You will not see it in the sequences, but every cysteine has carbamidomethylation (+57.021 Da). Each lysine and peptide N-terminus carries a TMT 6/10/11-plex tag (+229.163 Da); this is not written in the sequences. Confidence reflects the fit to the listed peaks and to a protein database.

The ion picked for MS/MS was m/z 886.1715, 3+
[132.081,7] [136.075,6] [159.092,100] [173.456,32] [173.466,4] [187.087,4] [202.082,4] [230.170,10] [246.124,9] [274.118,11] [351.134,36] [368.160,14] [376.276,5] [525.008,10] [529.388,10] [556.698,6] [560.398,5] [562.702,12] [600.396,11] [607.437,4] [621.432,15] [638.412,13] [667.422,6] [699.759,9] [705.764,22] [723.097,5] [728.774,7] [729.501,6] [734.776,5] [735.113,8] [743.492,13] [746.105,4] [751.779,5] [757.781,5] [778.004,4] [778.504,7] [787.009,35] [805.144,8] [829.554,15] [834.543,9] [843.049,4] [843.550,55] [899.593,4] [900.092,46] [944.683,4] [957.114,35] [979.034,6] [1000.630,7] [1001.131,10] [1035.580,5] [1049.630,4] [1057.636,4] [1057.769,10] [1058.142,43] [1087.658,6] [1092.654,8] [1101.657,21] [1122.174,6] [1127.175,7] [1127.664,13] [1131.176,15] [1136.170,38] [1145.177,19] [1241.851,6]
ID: KKLPSPFSLLNSDSSWY (0.99)
Mass error: +1.7 ppm
Explained intensity: 63%
Source protein: Rhophilin-2 (RHPN2, Q8IUC4)
Location: 670-686
Protein's organism: Homo sapiens
Observed mass: 2655.493 Da
Fragment assignments: y(2) 368.16; b(2) 944.68; b(3) 1057.77; b(3)²⁺ 529.39; b(5) 1241.85; b(5)²⁺ 621.43; b(7)²⁺ 743.49; b(8)²⁺ 787.01; b(9)²⁺ 843.55; b(10)²⁺ 900.09; b(11)²⁺ 957.11; b(12)²⁺ 1000.63; b(13)²⁺ 1058.14; b(14)²⁺ 1101.66; b(15)²⁺ 1145.18; b(8)-H2O²⁺ 778.00; b(9)-H2O²⁺ 834.54; b(13)-NH3²⁺ 1049.63; b(14)-H2O²⁺ 1092.65; b(15)-H2O²⁺ 1136.17; internal NS 202.08; internal SW-CO 246.12; internal SW 274.12; Imm-Y 136.08; Imm-W 159.09; cleaved tag 230.17; b(8)-H2O²⁺ M+1 778.50; b(12)²⁺ M+1 1001.13

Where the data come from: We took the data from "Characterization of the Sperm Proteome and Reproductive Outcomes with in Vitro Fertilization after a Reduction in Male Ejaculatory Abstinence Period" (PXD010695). The origin of the sample is Homo sapiens. Conditions of this sample: material: sperm from semen; clinical group: normal. enzyme=trypsin. Instrument = Orbitrap Fusion; fragmentation = HCD.